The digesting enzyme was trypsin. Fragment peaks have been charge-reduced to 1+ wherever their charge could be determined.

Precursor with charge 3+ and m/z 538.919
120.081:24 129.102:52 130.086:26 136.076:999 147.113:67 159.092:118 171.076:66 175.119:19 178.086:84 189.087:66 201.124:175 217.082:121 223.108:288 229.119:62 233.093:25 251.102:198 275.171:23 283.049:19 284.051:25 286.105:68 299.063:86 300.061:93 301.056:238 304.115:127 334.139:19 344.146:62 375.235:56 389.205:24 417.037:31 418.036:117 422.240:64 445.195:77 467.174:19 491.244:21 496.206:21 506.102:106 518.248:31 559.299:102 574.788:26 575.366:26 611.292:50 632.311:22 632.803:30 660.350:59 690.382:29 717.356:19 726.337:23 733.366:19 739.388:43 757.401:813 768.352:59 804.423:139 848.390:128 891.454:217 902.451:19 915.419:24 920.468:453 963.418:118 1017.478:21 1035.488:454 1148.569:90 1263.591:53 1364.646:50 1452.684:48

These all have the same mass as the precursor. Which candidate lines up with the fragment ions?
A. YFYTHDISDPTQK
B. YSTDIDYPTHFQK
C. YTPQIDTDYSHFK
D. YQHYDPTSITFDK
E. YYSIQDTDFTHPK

YSTDIDYPTHFQK, choice B. Matched b and y ions: 3 for A, 17 for B, 2 for C, 2 for D and 2 for E.

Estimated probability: 0.99
What each peak is: immonium F (120.081); y1-H2O (129.102); y1-NH3 (130.086); immonium Y (136.076); y1 (147.113); int. ST-H2O (171.076); int. ST (189.087); int. DI-CO (201.124); int. TD (217.082); a2 (223.108); int. DI (229.119); b2-H2O (233.093); b2 (251.102); y2 (275.171); int. STD-H2O (286.105); int. STD (304.115); b3-H2O (334.139); int. DID (344.146); y3 (422.240); int. TDID (445.195); b4 (467.174); y8²⁺ (518.248); y4 (559.299); y9²⁺ (574.788); int. PTHFQ (611.292); y10²⁺ (632.311); y5 (660.350); y12²⁺ (726.337); y6-H2O (739.388); y6 (757.401); y7-H2O (902.451); y7 (920.468); y8-H2O (1017.478); y8 (1035.488); y9 (1148.569); y10 (1263.591); y11 (1364.646)